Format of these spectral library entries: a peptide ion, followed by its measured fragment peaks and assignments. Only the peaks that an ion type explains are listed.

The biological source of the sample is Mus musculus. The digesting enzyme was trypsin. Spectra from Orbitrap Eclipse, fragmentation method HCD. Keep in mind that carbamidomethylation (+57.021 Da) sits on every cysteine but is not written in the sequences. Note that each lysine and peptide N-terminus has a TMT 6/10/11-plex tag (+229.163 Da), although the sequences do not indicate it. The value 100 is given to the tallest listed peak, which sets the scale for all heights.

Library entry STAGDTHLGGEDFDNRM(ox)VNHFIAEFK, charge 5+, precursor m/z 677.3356
110.071: 100.0 [imm(H)]
120.081: 47.8 [imm(F)]
211.119: 2.8 [internal TH-CO]
223.155: 2.9 [internal HL-CO]
230.170: 28.0 [whole tag]
239.114: 10.2 [internal TH]
251.150: 3.5 [internal HL]
317.202: 4.5 [b1]
352.198: 4.0 [internal THL]
376.276: 27.9 [y1]
418.249: 4.3 [b2]
441.219: 6.9 [b7-H2O++]
450.224: 28.2 [b7++]
489.287: 5.0 [b3]
506.766: 6.2 [b8++]
523.344: 34.6 [y2]
535.277: 4.2 [b9++]
546.308: 6.0 [b4]
628.309: 3.2 [b11++]
634.375: 3.2 [y3-H2O]
652.386: 23.5 [y3]
661.335: 65.9 [b5]
685.822: 7.8 [b12++]
723.423: 51.8 [y4]
734.389: 4.8 [a6]
744.372: 11.6 [b6-H2O]
755.012: 3.7 [b19+++]
755.346: 8.3 [b19+++ isotope]
762.382: 47.7 [b6]
816.870: 5.5 [b14++]
836.507: 24.1 [y5]
899.440: 4.0 [b7]
983.575: 5.0 [y6]
Estimated confidence: 99%

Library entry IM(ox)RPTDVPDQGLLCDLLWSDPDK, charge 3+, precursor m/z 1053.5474
159.092: 8.9 [imm(W)]
213.087: 3.8 [internal PD]
230.170: 57.7 [whole tag]
276.065: 9.8 [internal CD]
315.259: 20.0 [a1]
341.146: 4.4 [internal PDQ]
343.254: 10.2 [b1]
376.276: 59.8 [y1]
389.149: 15.5 [internal LCD]
398.167: 3.5 [internal PDQG]
480.263: 7.6 [b6++]
491.303: 6.9 [y2]
502.233: 3.1 [internal LLCD]
582.392: 3.4 [b3-CH4SO]
588.355: 100.0 [y3]
635.837: 7.4 [b9++]
703.382: 7.8 [y4]
728.377: 7.0 [b11++]
728.878: 7.6 [b11++ isotope]
784.919: 3.8 [b12++]
785.420: 4.5 [b12++ isotope]
790.414: 16.0 [y5]
895.520: 25.0 [b6-CH4SO]
942.491: 3.6 [b6-NH3]
959.518: 7.4 [b6]
976.494: 13.1 [y6]
978.989: 6.0 [b15++]
979.490: 9.1 [b15++ isotope]
994.588: 5.9 [b7-CH4SO]
1041.560: 3.0 [b7-NH3]
1089.577: 4.3 [y7]
1206.667: 12.4 [b9-CH4SO]
1391.746: 3.6 [b11-CH4SO]
1392.749: 3.7 [b11-CH4SO isotope]
1504.829: 2.9 [b12-CH4SO]
Estimated confidence: 99%

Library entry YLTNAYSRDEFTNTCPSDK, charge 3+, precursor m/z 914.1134
120.081: 5.0 [imm(F)]
133.043: 2.2 [imm(C(cam))]
136.076: 13.7 [imm(Y)]
198.087: 2.1 [internal TN-H2O]
216.098: 6.1 [internal TN]
230.170: 100.0 [whole tag]
245.077: 2.2 [internal DE]
287.135: 3.6 [internal TNA]
299.135: 1.9 [internal TNT-H2O]
300.119: 3.1 [internal PSD]
317.146: 1.7 [internal TNT]
365.239: 15.4 [a1]
376.276: 33.8 [y1]
393.233: 23.8 [b1]
478.322: 5.6 [a2]
491.302: 4.3 [y2]
506.317: 13.1 [b2]
578.335: 5.4 [y3]
589.354: 2.9 [b3-H2O]
607.365: 7.6 [b3]
675.387: 17.5 [y4]
693.412: 2.1 [a4]
703.397: 2.9 [b4-H2O]
721.407: 13.0 [b4]
764.450: 3.2 [a5]
792.444: 13.4 [b5]
835.418: 2.5 [y5]
927.513: 1.9 [a6]
936.465: 1.8 [y6]
955.507: 5.5 [b6]
1296.639: 2.6 [b9-NH3]
1425.681: 1.7 [b10-NH3]
Estimated confidence: 99%

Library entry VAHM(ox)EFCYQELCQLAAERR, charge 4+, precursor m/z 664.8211
110.071: 46.9 [imm(H)]
120.081: 16.0 [imm(F)]
133.043: 14.4 [imm(C(cam))]
136.076: 20.1 [imm(Y)]
166.114: 6.9 [y2++]
175.119: 31.2 [y1]
230.170: 25.7 [whole tag]
258.108: 7.0 [internal QE]
269.171: 64.4 [b3++]
289.097: 8.6 [internal CQ]
292.129: 7.5 [internal YQ]
296.106: 16.7 [internal CY-CO]
301.244: 17.6 [a1]
308.106: 7.6 [internal FC]
314.194: 5.8 [y2-NH3]
324.101: 5.2 [internal CY]
329.239: 31.1 [b1]
331.220: 11.1 [y2]
342.689: 24.7 [b4++]
372.281: 10.4 [a2]
400.276: 100.0 [b2]
402.181: 6.0 [internal LCQ]
407.210: 20.2 [b5++]
421.172: 6.1 [internal YQE]
452.160: 6.5 [internal CYQ]
480.744: 6.1 [b6++]
509.340: 18.4 [a3]
514.273: 9.2 [y4-NH3]
537.335: 52.3 [b3]
558.801: 13.7 [y9++]
560.760: 6.9 [b7++]
585.311: 16.7 [y5-NH3]
602.337: 5.6 [y5]
620.372: 6.3 [b4-CH4SO]
623.322: 8.5 [y10++]
678.840: 9.1 [y11-NH3++]
687.352: 10.7 [y11++]
698.395: 9.7 [y6-NH3]
749.415: 7.8 [b5-CH4SO]
768.883: 20.3 [y12++]
826.453: 9.1 [y7-NH3]
848.898: 20.5 [y13++]
922.432: 12.8 [y14++]
978.449: 5.8 [y15-NH3++]
986.483: 14.8 [y8-NH3]
986.954: 6.3 [y15++]
1099.568: 9.8 [y9-NH3]
1228.610: 9.2 [y10-NH3]
Estimated confidence: 99%

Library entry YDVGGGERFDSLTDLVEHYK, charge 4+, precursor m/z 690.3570
110.071: 33.6 [imm(H)]
120.081: 2.6 [imm(F)]
136.076: 3.1 [imm(Y)]
201.123: 2.5 [internal SL]
217.082: 1.8 [internal TD]
230.170: 23.0 [whole tag]
239.114: 1.6 [internal EH-CO]
249.098: 7.7 [internal EH-H2O]
267.109: 6.5 [internal EH]
273.135: 4.9 [internal HY-CO]
301.130: 4.2 [internal HY]
338.703: 20.3 [y3++]
365.239: 3.0 [a1]
376.276: 43.0 [y1]
393.234: 4.7 [b1]
394.219: 5.5 [y4-H2O++]
403.224: 3.0 [y4++]
452.759: 1.8 [y5++]
508.261: 25.4 [b2]
509.300: 1.7 [y6++]
532.273: 2.9 [b8++]
539.339: 75.3 [y2]
607.329: 5.7 [b3]
663.320: 21.3 [b10++]
664.351: 3.3 [b4]
676.399: 25.5 [y3]
697.831: 3.0 [b11-H2O++]
706.836: 17.4 [b11++]
721.372: 3.3 [b5]
763.378: 7.4 [b12++]
778.394: 3.2 [b6]
787.430: 6.2 [y4-H2O]
804.897: 3.5 [b13-H2O++]
805.441: 16.1 [y4]
813.903: 3.9 [b13++]
862.411: 5.0 [b14-H2O++]
871.416: 100.0 [b14++]
904.509: 4.5 [y5]
907.437: 4.7 [b7]
927.958: 16.3 [b15++]
928.459: 20.7 [b15++ isotope]
977.493: 7.8 [b16++]
1042.013: 7.9 [b17++]
1046.511: 3.5 [b8-NH3]
1741.823: 1.9 [b14]
Estimated confidence: 99%